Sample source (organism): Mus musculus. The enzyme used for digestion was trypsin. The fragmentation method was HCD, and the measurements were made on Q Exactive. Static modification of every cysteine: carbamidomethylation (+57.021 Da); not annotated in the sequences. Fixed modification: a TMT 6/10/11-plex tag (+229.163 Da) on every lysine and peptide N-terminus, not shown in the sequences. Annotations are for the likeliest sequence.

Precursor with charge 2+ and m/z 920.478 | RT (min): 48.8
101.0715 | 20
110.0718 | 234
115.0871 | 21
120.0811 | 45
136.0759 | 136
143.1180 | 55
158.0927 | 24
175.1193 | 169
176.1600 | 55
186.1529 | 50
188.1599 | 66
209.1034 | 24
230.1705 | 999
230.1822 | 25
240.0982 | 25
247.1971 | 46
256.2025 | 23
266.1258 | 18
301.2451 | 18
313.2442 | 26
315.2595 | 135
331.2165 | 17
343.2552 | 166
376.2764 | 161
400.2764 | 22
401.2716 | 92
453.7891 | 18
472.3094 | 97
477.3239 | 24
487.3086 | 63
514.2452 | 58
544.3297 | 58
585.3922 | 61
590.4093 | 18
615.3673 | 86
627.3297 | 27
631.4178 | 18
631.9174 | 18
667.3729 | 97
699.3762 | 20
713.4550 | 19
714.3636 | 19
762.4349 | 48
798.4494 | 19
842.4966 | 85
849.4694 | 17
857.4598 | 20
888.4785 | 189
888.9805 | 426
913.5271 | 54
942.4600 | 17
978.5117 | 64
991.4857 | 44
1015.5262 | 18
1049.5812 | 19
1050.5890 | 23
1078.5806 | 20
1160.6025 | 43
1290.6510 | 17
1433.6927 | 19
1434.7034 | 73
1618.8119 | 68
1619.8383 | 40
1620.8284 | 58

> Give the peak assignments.
101.0715: immonium Q
120.0811: immonium F
158.0927: y1-17
175.1193: y1
230.1705: cleaved tag
315.2595: a1
343.2552: b1
400.2764: b2
487.3086: b3
544.3297: b4
615.3673: b5
699.3762: y6-64
762.4349: b6
798.4494: y7-64
849.4694: b7
888.4785: p-64^2+
978.5117: b8
991.4857: y8

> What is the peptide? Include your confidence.
LGSGAFSEVM(ox)LAQER
Confidence: 99%
Other contenders: n/a

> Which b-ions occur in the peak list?
b1, b2, b3, b4, b5, b6, b7 and b8.

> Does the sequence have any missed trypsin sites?
Missed cleavages: none.

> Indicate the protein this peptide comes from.
Calcium/calmodulin-dependent protein kinase type 1B (Pnck, Q9QYK9), residues 21 to 35.

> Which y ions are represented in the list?
y1 and y8.